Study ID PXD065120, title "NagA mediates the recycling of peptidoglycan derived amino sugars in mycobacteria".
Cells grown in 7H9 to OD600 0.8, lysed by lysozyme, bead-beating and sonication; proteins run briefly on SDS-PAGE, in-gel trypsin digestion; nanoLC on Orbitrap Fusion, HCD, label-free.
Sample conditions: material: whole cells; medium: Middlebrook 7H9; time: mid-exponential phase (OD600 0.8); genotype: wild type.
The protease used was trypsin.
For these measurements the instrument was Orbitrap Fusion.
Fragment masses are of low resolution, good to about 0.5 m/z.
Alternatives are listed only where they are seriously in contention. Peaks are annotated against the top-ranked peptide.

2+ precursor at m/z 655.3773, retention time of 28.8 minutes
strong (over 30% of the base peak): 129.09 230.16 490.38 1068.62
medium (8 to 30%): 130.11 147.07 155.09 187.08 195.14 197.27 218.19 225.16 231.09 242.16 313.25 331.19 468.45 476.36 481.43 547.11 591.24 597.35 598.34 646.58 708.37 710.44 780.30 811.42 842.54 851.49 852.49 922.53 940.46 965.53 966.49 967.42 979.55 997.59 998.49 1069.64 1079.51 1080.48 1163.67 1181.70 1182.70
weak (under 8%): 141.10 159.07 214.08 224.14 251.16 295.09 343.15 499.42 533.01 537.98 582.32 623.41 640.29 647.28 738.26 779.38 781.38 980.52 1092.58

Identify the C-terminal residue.
The residue is lysine (K).

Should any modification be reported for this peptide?
No.

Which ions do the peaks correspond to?
ion	m/z
y1 +K	147.07
y2 +A	218.19
y3 +L	331.19
y4 +H	468.45
y5 +E	597.35
y6 +L	710.44
y7 +T	811.42
y8 +E	940.46
y9 +G	997.59
y10 +A	1068.62
y11 +L	1181.70
b2 +KL	242.16
b3 +A	313.25
b8	842.54
b9 +H	979.55
b10 +L	1092.58
b11 +A	1163.67
y1-H2O	129.09
y8-H2O	922.53
b2-H2O	224.14
b2-NH3	225.16
a2	214.08
b5-H2O or b9-H2O 2+	481.43
b9 2+ or y9-H2O 2+	490.38
prec-H2O 2+	646.58
y9 isotope	998.49
y10 isotope	1069.64
y11 isotope	1182.70

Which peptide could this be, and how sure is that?
1. KLAGETLEHLAK (99%)

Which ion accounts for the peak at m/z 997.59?
That's y9 at m/z 997.59, in other words the last 9 residues (GETLEHLAK), charge 1+.

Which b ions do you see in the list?
b2, b3, b8, b9, b10 and b11.